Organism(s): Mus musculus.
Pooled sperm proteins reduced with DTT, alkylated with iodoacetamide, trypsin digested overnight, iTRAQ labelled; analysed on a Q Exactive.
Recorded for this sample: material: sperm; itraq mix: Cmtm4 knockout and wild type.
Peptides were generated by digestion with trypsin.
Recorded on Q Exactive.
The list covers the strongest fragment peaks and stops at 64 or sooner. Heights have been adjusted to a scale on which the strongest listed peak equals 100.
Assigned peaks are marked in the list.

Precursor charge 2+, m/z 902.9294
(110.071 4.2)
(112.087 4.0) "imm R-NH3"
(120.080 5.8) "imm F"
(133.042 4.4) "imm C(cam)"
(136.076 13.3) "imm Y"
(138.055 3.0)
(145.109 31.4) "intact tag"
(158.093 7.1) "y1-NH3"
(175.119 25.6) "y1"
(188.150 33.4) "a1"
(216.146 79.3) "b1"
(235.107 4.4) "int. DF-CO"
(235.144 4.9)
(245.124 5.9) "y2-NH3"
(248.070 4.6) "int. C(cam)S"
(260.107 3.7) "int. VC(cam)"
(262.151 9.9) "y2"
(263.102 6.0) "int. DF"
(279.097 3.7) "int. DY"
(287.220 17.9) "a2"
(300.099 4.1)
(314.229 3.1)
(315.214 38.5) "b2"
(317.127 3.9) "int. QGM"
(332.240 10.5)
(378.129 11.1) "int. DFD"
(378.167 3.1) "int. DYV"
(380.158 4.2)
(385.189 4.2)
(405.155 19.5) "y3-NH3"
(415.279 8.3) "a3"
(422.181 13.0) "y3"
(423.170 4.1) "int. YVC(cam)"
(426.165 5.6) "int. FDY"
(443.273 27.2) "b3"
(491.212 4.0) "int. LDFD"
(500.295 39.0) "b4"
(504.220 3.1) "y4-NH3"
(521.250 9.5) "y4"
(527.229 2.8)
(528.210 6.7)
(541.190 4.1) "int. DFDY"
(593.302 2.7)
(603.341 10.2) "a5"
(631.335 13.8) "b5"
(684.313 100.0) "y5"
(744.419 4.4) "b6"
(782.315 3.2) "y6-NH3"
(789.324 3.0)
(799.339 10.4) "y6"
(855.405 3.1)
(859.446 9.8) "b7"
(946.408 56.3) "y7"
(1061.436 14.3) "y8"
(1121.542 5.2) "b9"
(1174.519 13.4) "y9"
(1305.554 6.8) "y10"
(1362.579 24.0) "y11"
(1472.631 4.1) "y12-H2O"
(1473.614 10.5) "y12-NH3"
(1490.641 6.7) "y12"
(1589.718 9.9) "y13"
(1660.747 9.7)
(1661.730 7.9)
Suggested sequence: (itraq4)-AVQGMLDFDYVC(cam)SR
Confidence in the match: 0.99
Theoretical neutral mass: 1803.8406 Da | From protein: ATP-citrate synthase (Acly, Q91V92) | Neutral mass: 1803.844 Da | Residues the ladder does not order: none